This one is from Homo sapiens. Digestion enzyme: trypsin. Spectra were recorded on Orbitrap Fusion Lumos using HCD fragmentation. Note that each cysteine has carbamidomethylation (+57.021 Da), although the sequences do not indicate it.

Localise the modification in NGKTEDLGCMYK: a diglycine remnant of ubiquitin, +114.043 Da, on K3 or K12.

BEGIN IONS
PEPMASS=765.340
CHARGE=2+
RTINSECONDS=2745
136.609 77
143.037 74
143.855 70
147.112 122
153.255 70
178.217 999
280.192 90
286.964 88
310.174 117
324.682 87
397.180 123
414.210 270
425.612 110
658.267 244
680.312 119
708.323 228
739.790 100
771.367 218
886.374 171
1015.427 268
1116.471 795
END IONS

It is on K3, making the peptide NGK[GG]TEDLGCMYK. The observation of b3 at 414.210, y8 at 1015.427 and y9 at 1116.471 is consistent with K3 and inconsistent with K12.

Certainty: 0.99
Identified fragments:
| m/z | ion |
|---|---|
| 147.112 | y1 |
| 310.174 | y2 |
| 658.267 | y5 |
| 771.367 | y6 |
| 886.374 | y7 |
| 1015.427 | y8 |
| 1116.471 | y9 |
| 708.323 | y11^2 |
| 414.210 | b3 |
| 397.180 | b3-NH3 |